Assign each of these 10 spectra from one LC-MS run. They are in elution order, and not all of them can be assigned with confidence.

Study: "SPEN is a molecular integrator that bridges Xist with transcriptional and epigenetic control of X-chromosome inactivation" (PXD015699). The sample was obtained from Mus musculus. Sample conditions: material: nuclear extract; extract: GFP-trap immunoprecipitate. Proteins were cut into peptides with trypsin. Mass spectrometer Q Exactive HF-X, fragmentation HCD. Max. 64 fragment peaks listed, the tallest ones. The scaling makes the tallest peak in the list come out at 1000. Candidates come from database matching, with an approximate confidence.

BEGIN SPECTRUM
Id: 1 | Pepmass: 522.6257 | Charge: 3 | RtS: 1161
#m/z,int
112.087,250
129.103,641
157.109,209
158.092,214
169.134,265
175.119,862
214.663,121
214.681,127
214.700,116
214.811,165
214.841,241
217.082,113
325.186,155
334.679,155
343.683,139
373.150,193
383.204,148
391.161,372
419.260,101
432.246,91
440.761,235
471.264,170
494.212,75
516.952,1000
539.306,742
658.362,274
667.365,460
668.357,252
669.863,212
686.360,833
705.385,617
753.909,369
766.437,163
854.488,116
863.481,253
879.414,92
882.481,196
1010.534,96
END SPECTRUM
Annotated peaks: y1 (175.119) | y7++ (440.761) | y12++ (669.863) | y13++ (705.385) | b5 (471.264) | b7 (686.360) | b7++ (343.683) | b9 (882.481) | b10 (1010.534) | y1-H2O (157.109) | y1-NH3 (158.092) | y4-NH3 (539.306) | y5-NH3 (667.365) | y6-NH3 (766.437) | y7-NH3 (863.481) | y7-NH3++ (432.246) | b7-H2O++ (334.679) | b8-H2O++ (383.204) | a7 (658.362) | a9 (854.488) | precursor-NH3+++ (516.952) | int. PVQ (325.186) | imm(R-NH3) (112.087)
Hits:
1. RAVSGNTPVQPQRR | confident, 99%
Backbone bonds with an ion: 7 of 13; From protein: Targeting protein for Xklp2 (Tpx2, A2APB8); Neutral mass: 1564.855 Da

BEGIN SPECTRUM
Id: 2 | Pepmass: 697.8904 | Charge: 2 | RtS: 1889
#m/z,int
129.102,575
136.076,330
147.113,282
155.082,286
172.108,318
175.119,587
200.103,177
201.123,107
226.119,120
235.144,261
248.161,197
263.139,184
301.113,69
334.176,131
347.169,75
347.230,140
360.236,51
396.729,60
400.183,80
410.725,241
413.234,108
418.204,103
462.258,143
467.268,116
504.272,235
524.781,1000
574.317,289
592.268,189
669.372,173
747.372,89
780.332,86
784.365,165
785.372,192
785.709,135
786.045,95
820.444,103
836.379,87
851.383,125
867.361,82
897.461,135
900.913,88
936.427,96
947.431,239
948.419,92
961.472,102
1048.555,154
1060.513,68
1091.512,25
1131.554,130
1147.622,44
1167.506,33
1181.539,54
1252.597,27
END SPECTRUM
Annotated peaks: y1 (147.113) | y2 (248.161) | y3 (347.230) | y4 (462.258) | b8 (820.444) | b8++ (410.725) | b9++ (467.268) | b10 (1048.555) | b10++ (524.781) | b11 (1147.622) | b11++ (574.317) | y1-H2O (129.102)
Hits:
1. RAAALEAHLDVTK | fairly confident, 90%
Backbone bonds with an ion: 5 of 12; From protein: Nuclear speckle splicing regulatory protein 1 (Nsrp1, Q5NCR9); Neutral mass: 1393.766 Da

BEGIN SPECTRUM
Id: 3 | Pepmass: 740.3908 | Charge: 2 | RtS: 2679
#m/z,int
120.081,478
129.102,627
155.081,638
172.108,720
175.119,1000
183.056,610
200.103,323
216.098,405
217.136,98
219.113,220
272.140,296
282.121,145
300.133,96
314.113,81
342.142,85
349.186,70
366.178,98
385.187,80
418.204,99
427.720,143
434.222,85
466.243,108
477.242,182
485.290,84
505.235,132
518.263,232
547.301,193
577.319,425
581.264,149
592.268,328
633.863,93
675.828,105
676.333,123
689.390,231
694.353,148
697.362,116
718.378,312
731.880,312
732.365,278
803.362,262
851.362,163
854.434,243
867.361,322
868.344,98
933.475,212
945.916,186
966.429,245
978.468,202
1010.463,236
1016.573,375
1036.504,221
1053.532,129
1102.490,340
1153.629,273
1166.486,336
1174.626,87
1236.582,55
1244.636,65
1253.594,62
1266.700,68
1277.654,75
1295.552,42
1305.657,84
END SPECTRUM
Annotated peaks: y1 (175.119) | y3 (434.222) | y4 (547.301) | y5 (676.333) | b2 (219.113) | b8 (933.475) | b10 (1174.626) | b11 (1305.657) | y10-NH3 (1244.636) | precursor-NH3++ (731.880) | imm(F) (120.081)
Hits:
1. FATTLRNEIQMR | confident, 99%
Backbone bonds with an ion: 6 of 11; From protein: Protein Shroom2 (Shroom2, A2ALU4); Neutral mass: 1478.767 Da

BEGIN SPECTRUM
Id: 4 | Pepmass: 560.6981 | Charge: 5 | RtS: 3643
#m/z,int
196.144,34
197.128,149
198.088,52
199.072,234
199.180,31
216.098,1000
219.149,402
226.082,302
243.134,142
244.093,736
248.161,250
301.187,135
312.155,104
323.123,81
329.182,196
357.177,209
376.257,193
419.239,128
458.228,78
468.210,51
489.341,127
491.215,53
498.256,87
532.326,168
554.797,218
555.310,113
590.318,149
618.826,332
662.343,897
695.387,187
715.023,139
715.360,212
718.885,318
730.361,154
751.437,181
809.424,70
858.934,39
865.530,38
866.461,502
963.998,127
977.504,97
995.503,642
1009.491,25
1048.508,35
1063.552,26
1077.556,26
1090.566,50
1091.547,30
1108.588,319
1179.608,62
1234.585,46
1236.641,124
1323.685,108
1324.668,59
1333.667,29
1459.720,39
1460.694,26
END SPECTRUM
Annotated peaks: y3 (419.239) | y4 (532.326) | y5 (695.387) | y8 (1048.508) | y9 (1234.585) | y11 (1459.720) | y11++ (730.361) | y13++ (858.934) | y15++ (963.998) | y17++ (1063.552) | a2 (219.149)
Hits:
1. FVQLEGAKPLEKPQWESHYLFPR | fairly confident, 90%
Backbone bonds with an ion: 9 of 22; From protein: Nucleolar complex protein 4 homolog (Noc4l, Q8BHY2); Neutral mass: 2798.454 Da
Probably mixed in: NEISGALEDDFLKTK, charge 3, m/z 560.62; its peaks: b2 (244.093) | y2 (248.161) | b3 (357.177) | y3 (376.257) | y4 (489.341) | y6 (751.437) | y7 (866.461) | y8 (995.503) | y9 (1108.588) | y11 (1236.641) | y12 (1323.685)

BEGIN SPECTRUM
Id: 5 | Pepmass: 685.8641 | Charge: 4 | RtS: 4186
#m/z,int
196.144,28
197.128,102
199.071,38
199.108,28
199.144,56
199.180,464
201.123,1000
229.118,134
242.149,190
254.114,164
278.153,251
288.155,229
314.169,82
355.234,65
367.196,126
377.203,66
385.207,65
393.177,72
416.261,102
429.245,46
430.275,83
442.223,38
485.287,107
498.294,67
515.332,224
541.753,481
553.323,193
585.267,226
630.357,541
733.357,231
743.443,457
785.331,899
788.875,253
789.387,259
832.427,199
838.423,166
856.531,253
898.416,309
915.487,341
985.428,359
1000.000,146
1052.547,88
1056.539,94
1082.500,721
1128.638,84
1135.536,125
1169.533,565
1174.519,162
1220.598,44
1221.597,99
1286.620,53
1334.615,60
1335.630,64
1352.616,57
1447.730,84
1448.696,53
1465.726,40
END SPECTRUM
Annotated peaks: y3 (416.261) | y4 (553.323) | y6++ (377.203) | b6 (733.357) | b7 (832.427) | b10 (1135.536) | b12 (1334.615) | b13 (1447.730)
Hits:
1. DSNFRLVSSEQALKELGLAEHQLR | fairly confident, 90%
Backbone bonds with an ion: 8 of 23; From protein: Integrator complex subunit 11 (Ints11, Q9CWS4); Neutral mass: 2739.427 Da
Probably mixed in: SISPSIFGGMDMK, charge 2, m/z 685.33; its peaks: b2 (201.123) | y2 (278.153) | b3 (288.155) | b4 (385.207) | y3 (393.177) | y7 (785.331) | y8 (898.416) | y10 (1082.500) | y11 (1169.533)

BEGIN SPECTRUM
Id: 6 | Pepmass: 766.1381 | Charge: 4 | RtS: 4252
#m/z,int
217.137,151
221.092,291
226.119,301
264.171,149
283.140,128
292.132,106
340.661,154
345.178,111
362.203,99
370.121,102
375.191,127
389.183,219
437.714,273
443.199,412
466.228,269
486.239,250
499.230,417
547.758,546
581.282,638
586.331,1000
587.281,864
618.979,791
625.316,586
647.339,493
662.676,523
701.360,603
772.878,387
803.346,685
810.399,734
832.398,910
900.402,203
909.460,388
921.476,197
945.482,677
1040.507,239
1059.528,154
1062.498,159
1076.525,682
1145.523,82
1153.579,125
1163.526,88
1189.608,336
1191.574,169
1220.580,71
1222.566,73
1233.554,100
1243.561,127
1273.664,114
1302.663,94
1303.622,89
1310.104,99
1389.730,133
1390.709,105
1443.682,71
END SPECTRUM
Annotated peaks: y5 (586.331) | y6 (701.360) | y7 (832.398) | y8 (945.482) | y9 (1076.525) | y10 (1189.608) | y12 (1389.730) | b4 (443.199) | b14++ (772.878) | b16+++ (587.281) | b18+++ (662.676)
Hits:
1. NGRDPGEVRPDITHQSLLMLMDSPLNR | fairly confident, 90%
Backbone bonds with an ion: 10 of 26; From protein: Ribosomal RNA small subunit methyltransferase NEP1 (Emg1, O35130); Neutral mass: 3060.523 Da

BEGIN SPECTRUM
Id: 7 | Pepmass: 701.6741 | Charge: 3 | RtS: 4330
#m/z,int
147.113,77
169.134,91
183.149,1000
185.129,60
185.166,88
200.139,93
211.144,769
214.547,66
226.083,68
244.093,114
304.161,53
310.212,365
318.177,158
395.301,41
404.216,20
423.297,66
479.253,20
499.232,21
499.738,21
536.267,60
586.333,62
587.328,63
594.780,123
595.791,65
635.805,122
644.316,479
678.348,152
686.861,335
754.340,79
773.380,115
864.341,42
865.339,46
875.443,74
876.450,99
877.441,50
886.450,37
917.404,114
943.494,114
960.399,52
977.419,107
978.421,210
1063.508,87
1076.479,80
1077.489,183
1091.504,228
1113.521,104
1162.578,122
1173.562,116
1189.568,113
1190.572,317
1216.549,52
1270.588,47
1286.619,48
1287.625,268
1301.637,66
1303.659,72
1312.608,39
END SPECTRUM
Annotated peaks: y1 (147.113) | y6 (536.267) | y8 (754.340) | y9 (917.404) | y11 (1113.521) | y10-H2O++ (499.738)
Hits:
1. VGSTDAGIAFAPVYSMGTSSGK | fairly confident, 90%
Backbone bonds with an ion: 5 of 21; From protein: Probable JmjC domain-containing histone demethylation protein 2C (Jmjd1c, Q69ZK6); Neutral mass: 2102.000 Da

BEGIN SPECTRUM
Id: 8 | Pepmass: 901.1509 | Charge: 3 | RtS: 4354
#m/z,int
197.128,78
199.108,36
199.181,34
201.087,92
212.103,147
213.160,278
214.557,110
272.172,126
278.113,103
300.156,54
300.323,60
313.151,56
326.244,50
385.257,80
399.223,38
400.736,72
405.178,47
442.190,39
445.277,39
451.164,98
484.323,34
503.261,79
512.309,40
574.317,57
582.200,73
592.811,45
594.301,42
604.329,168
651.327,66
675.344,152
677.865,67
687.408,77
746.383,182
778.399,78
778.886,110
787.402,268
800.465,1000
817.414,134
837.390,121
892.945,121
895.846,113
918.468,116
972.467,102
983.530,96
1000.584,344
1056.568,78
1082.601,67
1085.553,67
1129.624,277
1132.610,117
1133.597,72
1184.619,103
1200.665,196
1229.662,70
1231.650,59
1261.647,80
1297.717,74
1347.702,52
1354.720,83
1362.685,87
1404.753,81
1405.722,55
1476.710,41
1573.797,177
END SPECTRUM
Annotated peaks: y8 (800.465) | y8++ (400.736) | y10 (1000.584) | y11 (1129.624) | y12 (1200.665) | y14 (1404.753) | b2 (213.160) | b3 (326.244) | b5 (512.309) | b10 (1056.568) | b11 (1184.619) | b11++ (592.811) | b12 (1297.717) | b13 (1354.720) | b13++ (677.865) | b15-NH3++ (778.399) | int. PV (197.128) | int. TP (199.108) | int. AE (201.087) | int. IGE (300.156) | int. TPVT (399.223) | int. GFAE (405.178)
Hits:
1. VLIGESEKAEQLGFAEVTPVTGASLR | fairly confident, 90%
Backbone bonds with an ion: 11 of 25; From protein: Double-stranded RNA-specific adenosine deaminase (Adar, Q99MU3); Neutral mass: 2700.431 Da
Probably mixed in: QTPNTEMNSLLENIAK, charge 2, m/z 901.95; its peaks: y4 (445.277) | y5 (574.317) | y6 (687.408) | y10 (1132.610) | y11 (1261.647) | y14 (1573.797)

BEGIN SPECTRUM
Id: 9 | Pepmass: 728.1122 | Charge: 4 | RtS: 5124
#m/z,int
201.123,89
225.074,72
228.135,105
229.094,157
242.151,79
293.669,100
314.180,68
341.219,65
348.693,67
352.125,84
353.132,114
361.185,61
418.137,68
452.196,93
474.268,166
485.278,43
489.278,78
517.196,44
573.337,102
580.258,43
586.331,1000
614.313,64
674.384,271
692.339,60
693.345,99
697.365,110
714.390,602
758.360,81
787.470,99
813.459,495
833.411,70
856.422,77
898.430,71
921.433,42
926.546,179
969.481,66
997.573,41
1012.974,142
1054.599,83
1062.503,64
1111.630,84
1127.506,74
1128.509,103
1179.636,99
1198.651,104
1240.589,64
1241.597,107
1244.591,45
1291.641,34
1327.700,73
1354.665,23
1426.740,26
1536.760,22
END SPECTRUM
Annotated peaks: y24++ (1241.597) | b2 (228.135) | b3 (341.219)
Hits:
1. LNLSNFEDSTLSTATTLESIPSSAGEPK | tentative, 60%
Neutral mass: 2908.420 Da

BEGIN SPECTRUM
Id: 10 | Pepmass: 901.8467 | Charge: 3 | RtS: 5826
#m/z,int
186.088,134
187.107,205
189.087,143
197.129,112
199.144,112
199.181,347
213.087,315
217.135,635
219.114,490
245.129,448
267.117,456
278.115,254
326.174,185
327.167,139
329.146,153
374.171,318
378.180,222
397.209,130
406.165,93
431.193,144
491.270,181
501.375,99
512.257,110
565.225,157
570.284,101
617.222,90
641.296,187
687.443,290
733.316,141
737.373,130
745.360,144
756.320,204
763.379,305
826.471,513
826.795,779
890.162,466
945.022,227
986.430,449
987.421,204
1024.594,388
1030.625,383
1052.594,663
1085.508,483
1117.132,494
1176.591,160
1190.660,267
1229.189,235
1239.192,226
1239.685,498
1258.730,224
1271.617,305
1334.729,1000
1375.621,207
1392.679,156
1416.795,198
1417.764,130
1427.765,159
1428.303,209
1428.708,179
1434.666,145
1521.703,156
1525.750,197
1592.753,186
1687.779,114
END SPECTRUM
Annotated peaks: y3 (378.180) | y4 (491.270) | y20++ (1052.594) | y21++ (1117.132) | y22++ (1190.660) | y23++ (1239.192) | a2 (199.181) | y23++ isotope (1239.685)
Hits:
1. LLPFEGPGLESPRPNIILGLVICQK | fairly confident, 90%
Backbone bonds with an ion: 6 of 24; From protein: Death-inducer obliterator 1 (Dido1, Q8C9B9); Neutral mass: 2702.518 Da
Probably mixed in: TDYNASVSVPDSSGPERILSISADIETIGEILKK, charge 4, m/z 901.97; its peaks: y4 (501.375) | b5 (565.225) | y6 (687.443) | y9 (1030.625) | y11 (1258.730) | y13 (1416.795)